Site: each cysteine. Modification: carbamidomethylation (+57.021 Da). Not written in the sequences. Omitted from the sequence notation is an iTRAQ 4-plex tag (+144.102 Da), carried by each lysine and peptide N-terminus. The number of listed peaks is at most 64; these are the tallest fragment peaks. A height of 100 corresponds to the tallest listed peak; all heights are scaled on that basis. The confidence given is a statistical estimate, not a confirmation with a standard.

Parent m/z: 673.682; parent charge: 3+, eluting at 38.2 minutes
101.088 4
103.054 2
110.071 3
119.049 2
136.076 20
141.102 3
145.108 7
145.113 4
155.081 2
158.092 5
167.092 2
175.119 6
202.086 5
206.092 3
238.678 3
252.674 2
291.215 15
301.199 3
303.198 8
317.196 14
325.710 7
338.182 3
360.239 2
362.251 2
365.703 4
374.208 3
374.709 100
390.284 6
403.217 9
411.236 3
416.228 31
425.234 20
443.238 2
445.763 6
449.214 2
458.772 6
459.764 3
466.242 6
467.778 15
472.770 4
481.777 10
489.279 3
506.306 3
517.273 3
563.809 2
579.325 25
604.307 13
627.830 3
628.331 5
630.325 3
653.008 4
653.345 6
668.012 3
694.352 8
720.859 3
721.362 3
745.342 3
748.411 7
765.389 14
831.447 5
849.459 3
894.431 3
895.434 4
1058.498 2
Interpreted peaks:
374.709: b4^2
416.228: b5-H2O^2
579.325: y4
425.234: b5^2
136.076: Y immonium
317.196: b3^2
765.389: y6
481.777: b6^2
694.352: y5
748.411: b4
466.242: y3
175.119: y1
831.447: b5-H2O
158.092: y1-NH3
472.770: b6-H2O^2
365.703: b4-H2O^2
338.182: y2
721.362: b10^2 iso1
668.012: precursor-NH3^3
894.431: y7
849.459: b5
720.859: b10^2
517.273: internal KED
627.830: b8^2
252.674: b2^2
449.214: y3-NH3
Proposed peptides:
* SKEDTIYEADLQYR: near certain
Mods: only the fixed ones; Chemical formula: C83[13C]6H139N21[15N]2O30; Theoretical neutral mass: 2018.0200 Da; Bond coverage: 12 of 13; Source protein: Integrin alpha-1 (ITGA1, P56199); Protein positions: 710-723; Organism: Homo sapiens; Observed mass: 2018.024 Da

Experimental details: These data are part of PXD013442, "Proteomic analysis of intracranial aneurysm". Taxonomy: Homo sapiens. Recorded for this sample: material: brain vessel tissue; groups in itraq mix: control and three intracranial aneurysm subgroups (pooled). Enzyme used for proteolysis: trypsin. The spectra come from LTQ Orbitrap, and fragmentation was by HCD.